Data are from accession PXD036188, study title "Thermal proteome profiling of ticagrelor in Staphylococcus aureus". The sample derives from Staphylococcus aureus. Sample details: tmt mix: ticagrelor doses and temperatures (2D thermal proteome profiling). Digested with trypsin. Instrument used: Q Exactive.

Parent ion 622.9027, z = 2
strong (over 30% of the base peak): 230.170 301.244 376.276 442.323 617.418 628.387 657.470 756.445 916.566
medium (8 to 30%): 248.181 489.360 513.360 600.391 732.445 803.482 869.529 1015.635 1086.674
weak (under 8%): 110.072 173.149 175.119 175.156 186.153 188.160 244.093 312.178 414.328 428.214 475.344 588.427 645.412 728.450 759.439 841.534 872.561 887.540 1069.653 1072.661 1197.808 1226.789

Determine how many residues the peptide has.
Peptide length = 7 residues.

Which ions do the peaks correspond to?
230.170,cleaved tag
244.093,internal DQ
301.244,a1
376.276,y1
414.328,a2
428.214,internal LADQ
442.323,b2
489.360,y2
513.360,b3
600.391,y3-NH3
617.418,y3
628.387,b4
728.450,a5
732.445,y4
756.445,b5
803.482,y5
841.534,a6
869.529,b6
916.566,y6

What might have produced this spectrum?
(tmt)-VLADQIK(tmt)
P(correct): 0.99

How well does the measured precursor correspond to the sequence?
Compared with the calculated m/z (622.9026), the error amounts to +0.2 ppm.